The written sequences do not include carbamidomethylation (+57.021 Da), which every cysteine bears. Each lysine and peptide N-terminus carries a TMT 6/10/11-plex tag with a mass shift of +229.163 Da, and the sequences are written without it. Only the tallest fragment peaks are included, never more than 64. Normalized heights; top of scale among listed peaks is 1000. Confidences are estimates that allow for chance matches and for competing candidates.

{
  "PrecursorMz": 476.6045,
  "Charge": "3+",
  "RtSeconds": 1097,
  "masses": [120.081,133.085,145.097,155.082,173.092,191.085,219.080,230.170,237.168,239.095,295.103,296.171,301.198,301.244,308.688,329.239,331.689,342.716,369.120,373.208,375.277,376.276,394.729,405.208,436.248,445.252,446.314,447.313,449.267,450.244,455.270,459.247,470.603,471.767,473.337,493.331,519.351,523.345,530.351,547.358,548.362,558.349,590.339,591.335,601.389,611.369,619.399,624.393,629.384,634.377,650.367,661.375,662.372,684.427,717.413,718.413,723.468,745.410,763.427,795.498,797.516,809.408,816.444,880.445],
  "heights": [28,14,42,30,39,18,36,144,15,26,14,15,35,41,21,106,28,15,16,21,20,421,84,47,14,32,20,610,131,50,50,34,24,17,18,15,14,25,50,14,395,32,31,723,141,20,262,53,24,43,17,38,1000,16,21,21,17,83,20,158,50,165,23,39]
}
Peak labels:
mz,ion
376.276,y1 +K
447.313,y2 +A
548.362,y3 +T
619.399,y4 +A
329.239,b1 +V
591.335,b3 +FD
662.372,b4 +A
809.408,b5 +M[Oxidation]
880.445,b6 +A
530.351,y3-H2O
601.389,y4-H2O
301.198,y4-H2O++
745.410,b5-CH4SO
816.444,b6-CH4SO
301.244,a1
634.377,a4
455.270,parent-CH4SO+++
470.603,parent-H2O+++
145.097,internal-AT-CO
155.082,internal-AT-H2O
173.092,internal-AT
191.085,internal-AM[Oxidation]-CO
219.080,internal-AM[Oxidation]
120.081,imm. F
230.170,cleaved tag
Possible sequences:
1) VFDAM[Oxidation]ATAK (very high)
Molecular formula: C58[13C]8H108N12[15N]2O18S
Cleavages seen: 7 of 8
Protein: ABC transporter domain-containing protein (CHLRE_14g618400v5, A0A2K3CXR7)
Position in protein: 994-1002
Organism: Chlamydomonas reinhardtii
Neutral mass: 1426.792 Da

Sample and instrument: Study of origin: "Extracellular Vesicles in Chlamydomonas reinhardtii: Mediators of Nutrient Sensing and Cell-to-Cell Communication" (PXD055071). Species sampled: Chlamydomonas reinhardtii. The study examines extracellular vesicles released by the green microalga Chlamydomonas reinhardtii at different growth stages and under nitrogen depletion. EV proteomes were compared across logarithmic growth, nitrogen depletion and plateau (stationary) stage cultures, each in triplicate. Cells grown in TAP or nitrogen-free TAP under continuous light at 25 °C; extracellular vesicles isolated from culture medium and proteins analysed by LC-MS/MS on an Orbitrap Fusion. Digestion was done with trypsin. MS instrument: Orbitrap Fusion | fragmentation: HCD.